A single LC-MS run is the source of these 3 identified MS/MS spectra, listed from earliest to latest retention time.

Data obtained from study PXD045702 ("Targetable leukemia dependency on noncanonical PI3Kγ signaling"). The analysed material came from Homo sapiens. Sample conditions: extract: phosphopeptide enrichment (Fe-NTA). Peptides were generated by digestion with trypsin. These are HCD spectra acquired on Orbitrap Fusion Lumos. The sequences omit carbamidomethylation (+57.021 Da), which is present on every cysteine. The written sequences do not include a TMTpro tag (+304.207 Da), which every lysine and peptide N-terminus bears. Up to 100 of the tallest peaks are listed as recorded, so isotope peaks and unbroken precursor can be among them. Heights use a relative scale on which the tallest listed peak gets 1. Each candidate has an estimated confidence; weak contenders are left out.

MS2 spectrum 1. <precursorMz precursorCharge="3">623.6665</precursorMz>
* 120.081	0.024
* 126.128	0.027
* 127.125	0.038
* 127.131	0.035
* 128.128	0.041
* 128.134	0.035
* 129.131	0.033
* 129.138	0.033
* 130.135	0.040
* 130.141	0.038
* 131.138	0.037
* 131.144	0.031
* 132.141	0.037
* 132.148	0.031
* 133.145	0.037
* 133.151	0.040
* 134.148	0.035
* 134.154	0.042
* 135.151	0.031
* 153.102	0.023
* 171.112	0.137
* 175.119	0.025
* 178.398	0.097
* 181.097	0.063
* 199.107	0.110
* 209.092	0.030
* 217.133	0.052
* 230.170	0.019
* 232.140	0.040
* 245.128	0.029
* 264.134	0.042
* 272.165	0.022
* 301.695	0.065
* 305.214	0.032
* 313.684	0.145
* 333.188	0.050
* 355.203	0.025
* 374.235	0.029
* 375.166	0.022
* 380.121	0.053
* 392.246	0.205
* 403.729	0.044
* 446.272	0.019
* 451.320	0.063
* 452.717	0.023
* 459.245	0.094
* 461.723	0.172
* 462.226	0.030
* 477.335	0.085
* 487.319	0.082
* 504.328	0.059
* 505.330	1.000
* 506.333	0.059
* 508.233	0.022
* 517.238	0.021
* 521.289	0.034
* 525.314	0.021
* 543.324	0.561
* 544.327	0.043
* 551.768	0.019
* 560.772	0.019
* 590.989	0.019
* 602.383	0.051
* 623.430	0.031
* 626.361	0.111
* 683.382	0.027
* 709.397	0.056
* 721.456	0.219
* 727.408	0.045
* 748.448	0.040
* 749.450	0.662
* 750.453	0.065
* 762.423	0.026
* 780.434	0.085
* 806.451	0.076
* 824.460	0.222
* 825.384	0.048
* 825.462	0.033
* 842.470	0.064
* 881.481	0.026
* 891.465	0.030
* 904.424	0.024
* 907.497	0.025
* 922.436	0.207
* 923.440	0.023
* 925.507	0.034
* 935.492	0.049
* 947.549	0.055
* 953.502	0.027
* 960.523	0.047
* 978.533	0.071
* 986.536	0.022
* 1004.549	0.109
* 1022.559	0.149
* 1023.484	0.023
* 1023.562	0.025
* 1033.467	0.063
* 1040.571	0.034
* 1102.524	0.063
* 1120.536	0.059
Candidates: {"SIPFPTPTT[Phospho]PLTGR": "99%"}
Annotated peaks: 120.081 F immonium, 126.128 reporter ion, 127.125 reporter ion, 127.131 reporter ion, 128.128 reporter ion, 128.134 reporter ion, 129.131 reporter ion, 129.138 reporter ion, 130.135 reporter ion, 130.141 reporter ion, 131.138 reporter ion, 131.144 reporter ion, 132.141 reporter ion, 132.148 reporter ion, 133.145 reporter ion, 133.151 reporter ion, 134.148 reporter ion, 134.154 reporter ion, 135.151 reporter ion, 171.112 PT-CO internal, 175.119 y1, 181.097 PT-H2O internal, 199.107 PT internal, 217.133 PF-CO internal, 232.140 y2, 245.128 PF internal, 272.165 y5²⁺, 305.214 whole tag, 313.684 y6-H3PO4²⁺, 333.188 y3, 380.121 PTT[Phospho] internal, 392.246 b1, 446.272 y4, 452.717 y8-H2O²⁺, 461.723 y8²⁺, 462.226 y8²⁺ 13C, 477.335 a2, 487.319 b2-H2O, 505.330 b2, 506.333 b2 13C, 525.314 y5-H2O, 543.324 y5, 544.327 y5 13C, 551.768 y10-H2O²⁺, 560.772 y10²⁺, 602.383 b3, 626.361 y6-H3PO4, 721.456 a4, 727.408 y7-H3PO4, 749.450 b4, 750.453 b4 13C, 824.460 y8-H3PO4, 825.384 y7, 825.462 y8-H3PO4 13C, 904.424 y8-H2O, 922.436 y8, 923.440 y8 13C, 925.507 y9-H3PO4, 947.549 b6, 1022.559 y10-H3PO4, 1023.484 y9, 1023.562 y10-H3PO4 13C, 1102.524 y10-H2O, 1120.536 y10

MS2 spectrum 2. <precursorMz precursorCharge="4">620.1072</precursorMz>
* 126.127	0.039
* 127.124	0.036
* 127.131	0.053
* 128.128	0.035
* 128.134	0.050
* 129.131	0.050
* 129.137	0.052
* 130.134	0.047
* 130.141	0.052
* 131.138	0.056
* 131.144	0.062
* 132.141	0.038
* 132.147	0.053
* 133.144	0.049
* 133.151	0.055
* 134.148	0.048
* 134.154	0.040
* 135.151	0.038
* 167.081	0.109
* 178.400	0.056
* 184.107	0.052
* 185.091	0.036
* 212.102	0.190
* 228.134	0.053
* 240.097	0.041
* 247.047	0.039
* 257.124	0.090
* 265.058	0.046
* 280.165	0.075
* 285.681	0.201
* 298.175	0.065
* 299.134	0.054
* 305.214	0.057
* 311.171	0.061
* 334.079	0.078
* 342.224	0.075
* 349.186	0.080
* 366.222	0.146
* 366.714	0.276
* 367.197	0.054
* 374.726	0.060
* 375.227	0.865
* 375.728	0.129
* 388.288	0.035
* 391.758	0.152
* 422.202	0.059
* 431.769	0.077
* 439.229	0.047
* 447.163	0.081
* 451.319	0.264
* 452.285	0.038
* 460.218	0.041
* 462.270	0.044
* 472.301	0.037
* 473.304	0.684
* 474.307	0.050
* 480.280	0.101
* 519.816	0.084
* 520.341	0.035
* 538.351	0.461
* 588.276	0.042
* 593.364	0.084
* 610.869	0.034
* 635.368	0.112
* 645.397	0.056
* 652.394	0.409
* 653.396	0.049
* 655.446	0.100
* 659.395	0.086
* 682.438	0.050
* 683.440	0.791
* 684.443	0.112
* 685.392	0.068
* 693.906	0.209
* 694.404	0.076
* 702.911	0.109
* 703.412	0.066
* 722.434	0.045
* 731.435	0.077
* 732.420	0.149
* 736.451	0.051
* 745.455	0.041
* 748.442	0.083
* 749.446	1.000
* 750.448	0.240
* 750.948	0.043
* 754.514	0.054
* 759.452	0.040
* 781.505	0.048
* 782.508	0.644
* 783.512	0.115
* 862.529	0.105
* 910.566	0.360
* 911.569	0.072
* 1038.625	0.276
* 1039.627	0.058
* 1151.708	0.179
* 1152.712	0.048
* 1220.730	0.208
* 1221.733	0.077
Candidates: {"PAPLVQQLS[Phospho]PSLLPNSK": "99%"}
Annotated peaks: 126.127 reporter ion, 127.124 reporter ion, 127.131 reporter ion, 128.128 reporter ion, 128.134 reporter ion, 129.131 reporter ion, 129.137 reporter ion, 130.134 reporter ion, 130.141 reporter ion, 131.138 reporter ion, 131.144 reporter ion, 132.141 reporter ion, 132.147 reporter ion, 133.144 reporter ion, 133.151 reporter ion, 134.148 reporter ion, 134.154 reporter ion, 135.151 reporter ion, 167.081 PS-H2O internal, 184.107 PN-CO internal, 185.091 PS internal, 212.102 PN internal, 228.134 VQ internal, 247.047 S[Phospho]P-H2O internal, 257.124 QQ internal, 265.058 S[Phospho]P internal, 280.165 PSL-H2O internal, 298.175 PSL internal, 299.134 PNS internal, 305.214 whole tag, 366.222 y4-H2O²⁺, 366.714 y4-NH3²⁺, 375.227 y4²⁺, 375.728 y4²⁺ 13C, 431.769 y5²⁺, 451.319 y1, 473.304 b2, 474.307 b2 13C, 520.341 y2-H2O, 538.351 y2, 635.368 y3-NH3, 652.394 y3, 653.396 y3 13C, 655.446 a4, 683.440 b4, 684.443 b4 13C, 731.435 y4-H2O, 732.420 y4-NH3, 749.446 y4, 750.448 y4 13C, 754.514 a5, 782.508 b5, 783.512 b5 13C, 862.529 y5, 910.566 b6, 911.569 b6 13C, 1038.625 b7, 1039.627 b7 13C, 1151.708 b8, 1152.712 b8 13C, 1220.730 b9-H3PO4, 1221.733 b9-H3PO4 13C

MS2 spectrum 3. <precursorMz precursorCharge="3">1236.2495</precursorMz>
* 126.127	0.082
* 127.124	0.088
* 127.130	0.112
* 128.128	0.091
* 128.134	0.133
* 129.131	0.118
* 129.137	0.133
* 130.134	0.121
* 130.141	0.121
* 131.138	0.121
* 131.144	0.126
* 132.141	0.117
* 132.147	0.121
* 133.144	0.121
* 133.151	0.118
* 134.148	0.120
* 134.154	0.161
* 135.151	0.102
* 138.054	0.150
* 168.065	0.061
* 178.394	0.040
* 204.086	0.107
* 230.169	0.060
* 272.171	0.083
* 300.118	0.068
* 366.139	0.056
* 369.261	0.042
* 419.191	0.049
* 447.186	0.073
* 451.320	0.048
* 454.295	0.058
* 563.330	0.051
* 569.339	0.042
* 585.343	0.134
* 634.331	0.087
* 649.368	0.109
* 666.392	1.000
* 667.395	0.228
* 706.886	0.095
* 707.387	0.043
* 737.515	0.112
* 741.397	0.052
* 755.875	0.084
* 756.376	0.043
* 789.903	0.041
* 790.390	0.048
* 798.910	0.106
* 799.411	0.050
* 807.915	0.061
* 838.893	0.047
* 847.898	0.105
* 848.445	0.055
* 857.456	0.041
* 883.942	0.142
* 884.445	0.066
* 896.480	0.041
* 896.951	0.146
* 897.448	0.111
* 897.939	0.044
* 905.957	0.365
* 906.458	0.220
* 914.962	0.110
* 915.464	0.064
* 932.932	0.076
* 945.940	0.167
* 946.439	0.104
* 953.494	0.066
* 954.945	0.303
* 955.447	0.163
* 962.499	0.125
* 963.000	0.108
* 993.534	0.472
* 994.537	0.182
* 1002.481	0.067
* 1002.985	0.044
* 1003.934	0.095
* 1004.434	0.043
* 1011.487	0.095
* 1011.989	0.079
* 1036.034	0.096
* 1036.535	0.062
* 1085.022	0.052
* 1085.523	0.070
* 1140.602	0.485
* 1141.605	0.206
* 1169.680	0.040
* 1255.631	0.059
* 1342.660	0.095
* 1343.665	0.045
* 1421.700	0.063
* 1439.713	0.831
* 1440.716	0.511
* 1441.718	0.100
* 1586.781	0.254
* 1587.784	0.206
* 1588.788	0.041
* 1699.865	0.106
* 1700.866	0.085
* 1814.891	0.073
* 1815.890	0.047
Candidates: {"KTS[Phospho]FDQDS[Phospho]DVDIFPSDFPTEPPSLPR as its M+1 isotope": "90%", "KT[Phospho]SFDQDS[Phospho]DVDIFPSDFPTEPPSLPR as its M+1 isotope": "5%"}
The doubt is over which residue is modified.
Annotated peaks (first sequence): 126.127 reporter ion, 127.124 reporter ion, 127.130 reporter ion, 128.128 reporter ion, 128.134 reporter ion, 129.131 reporter ion, 129.137 reporter ion, 130.134 reporter ion, 130.141 reporter ion, 131.138 reporter ion, 131.144 reporter ion, 132.141 reporter ion, 132.147 reporter ion, 133.144 reporter ion, 133.151 reporter ion, 134.148 reporter ion, 134.154 reporter ion, 135.151 reporter ion, 272.171 y2, 300.118 PSD internal, 369.261 b1²⁺, 447.186 FPSD internal, 454.295 b3-H3PO4²⁺, 569.339 y5, 585.343 b5-H3PO4²⁺, 634.331 b5²⁺, 649.368 y6-NH3, 666.392 y6, 667.395 y6 13C, 706.886 b7-H3PO4²⁺, 707.387 b7-H3PO4²⁺ 13C, 737.515 b1, 755.875 b7²⁺, 756.376 b7²⁺ 13C, 790.390 b8-H3PO4²⁺, 847.898 b9-H3PO4²⁺, 896.480 y8, 954.945 b11-H3PO4²⁺, 955.447 b11-H3PO4²⁺ 13C, 993.534 y9, 994.537 y9 13C, 1003.934 b11²⁺, 1004.434 b11²⁺ 13C, 1011.487 b12-H3PO4²⁺, 1011.989 b12-H3PO4²⁺ 13C, 1085.022 b13-H3PO4²⁺, 1085.523 b13-H3PO4²⁺ 13C, 1140.602 y10, 1141.605 y10 13C, 1169.680 b5-H3PO4, 1255.631 y11, 1342.660 y12, 1343.665 y12 13C, 1421.700 y13-H2O, 1439.713 y13, 1440.716 y13 13C, 1441.718 y13 13C2, 1586.781 y14, 1587.784 y14 13C, 1588.788 y14 13C2, 1699.865 y15, 1700.866 y15 13C, 1814.891 y16, 1815.890 y16 13C